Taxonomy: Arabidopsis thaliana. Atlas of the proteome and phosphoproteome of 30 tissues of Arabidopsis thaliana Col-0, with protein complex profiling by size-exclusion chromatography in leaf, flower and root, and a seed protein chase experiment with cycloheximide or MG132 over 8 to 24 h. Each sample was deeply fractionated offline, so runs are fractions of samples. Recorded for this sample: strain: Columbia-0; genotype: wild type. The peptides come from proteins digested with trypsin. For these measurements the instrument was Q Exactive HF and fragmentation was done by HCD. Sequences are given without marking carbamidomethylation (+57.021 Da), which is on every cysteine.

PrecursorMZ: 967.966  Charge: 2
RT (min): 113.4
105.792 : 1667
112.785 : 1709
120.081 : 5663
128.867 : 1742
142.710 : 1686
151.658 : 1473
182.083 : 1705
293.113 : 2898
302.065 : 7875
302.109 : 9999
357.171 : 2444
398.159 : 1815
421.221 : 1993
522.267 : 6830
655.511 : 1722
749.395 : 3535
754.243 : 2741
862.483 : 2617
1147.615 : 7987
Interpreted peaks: 120.081: imm F, 293.113: b2, 421.221: y3, 522.267: y4, 749.395: y6, 862.483: y7, 1147.615: y10
Peptide matches:
1. EYFSNFGEVLQVTVM(+15.99)R, 90%
Chemical formula: C87H131N21O27S | Monoisotopic mass: 1933.9244 Da | Intensity explained: 46% | Bond coverage: 6 of 15 | Neutral mass: 1933.917 Da | Residues the ladder does not order: E1-Y2, F3-F6, G7-V9, Q11-V12, V14-R16